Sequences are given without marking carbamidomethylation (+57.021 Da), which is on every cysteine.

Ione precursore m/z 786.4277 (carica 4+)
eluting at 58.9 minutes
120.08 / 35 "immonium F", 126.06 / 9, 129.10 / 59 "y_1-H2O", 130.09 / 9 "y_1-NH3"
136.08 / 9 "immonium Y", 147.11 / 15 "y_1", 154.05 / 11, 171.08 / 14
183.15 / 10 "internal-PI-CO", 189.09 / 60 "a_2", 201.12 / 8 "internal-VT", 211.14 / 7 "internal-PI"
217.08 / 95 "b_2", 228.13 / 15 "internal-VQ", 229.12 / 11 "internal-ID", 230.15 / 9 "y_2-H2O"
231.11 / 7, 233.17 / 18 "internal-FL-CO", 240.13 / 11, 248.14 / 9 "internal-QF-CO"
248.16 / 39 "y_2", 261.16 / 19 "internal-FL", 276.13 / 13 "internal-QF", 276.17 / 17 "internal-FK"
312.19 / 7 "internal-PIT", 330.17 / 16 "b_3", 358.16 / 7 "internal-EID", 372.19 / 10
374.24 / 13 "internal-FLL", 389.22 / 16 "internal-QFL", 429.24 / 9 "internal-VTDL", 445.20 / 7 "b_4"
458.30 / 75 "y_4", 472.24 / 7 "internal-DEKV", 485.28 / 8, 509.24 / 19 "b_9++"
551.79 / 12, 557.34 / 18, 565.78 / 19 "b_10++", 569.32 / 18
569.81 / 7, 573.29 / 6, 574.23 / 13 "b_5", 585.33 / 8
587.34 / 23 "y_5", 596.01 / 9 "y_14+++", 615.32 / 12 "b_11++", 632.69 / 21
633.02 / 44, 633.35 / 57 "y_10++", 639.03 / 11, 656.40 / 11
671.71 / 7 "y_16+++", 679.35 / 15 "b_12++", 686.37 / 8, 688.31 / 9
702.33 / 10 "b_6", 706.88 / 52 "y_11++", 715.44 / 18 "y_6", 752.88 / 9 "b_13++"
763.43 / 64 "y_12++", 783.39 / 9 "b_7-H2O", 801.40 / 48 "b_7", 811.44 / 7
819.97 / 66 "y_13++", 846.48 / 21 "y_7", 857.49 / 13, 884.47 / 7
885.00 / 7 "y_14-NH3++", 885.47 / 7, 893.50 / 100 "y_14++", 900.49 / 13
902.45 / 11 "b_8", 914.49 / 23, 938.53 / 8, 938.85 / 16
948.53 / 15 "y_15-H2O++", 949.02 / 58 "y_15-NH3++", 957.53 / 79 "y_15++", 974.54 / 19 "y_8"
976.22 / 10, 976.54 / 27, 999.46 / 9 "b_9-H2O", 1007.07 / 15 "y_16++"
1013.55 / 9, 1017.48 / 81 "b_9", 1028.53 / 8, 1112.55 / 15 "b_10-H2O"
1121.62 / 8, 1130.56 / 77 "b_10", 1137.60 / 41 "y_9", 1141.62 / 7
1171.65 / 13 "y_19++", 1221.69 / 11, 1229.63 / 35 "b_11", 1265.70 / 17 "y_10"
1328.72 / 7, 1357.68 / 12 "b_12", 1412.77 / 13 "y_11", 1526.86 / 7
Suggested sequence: SEIDEKVTDLVQFLLFKYQMKEPITK (99%)
Modified residues: none
Chemical formula: C145H232N32O43S
Explained intensity: 80%
Bond coverage: 23 of 25
Protein: Melanoma-associated antigen 10 (MAGEA10, P43363)
Residues: 132-157
Organism: Homo sapiens
Measured neutral mass: 3141.682 Da

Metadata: In terms of species, the sample is from Homo sapiens. Proteins were subjected to digestion with trypsin. Peptide fragmentation: HCD.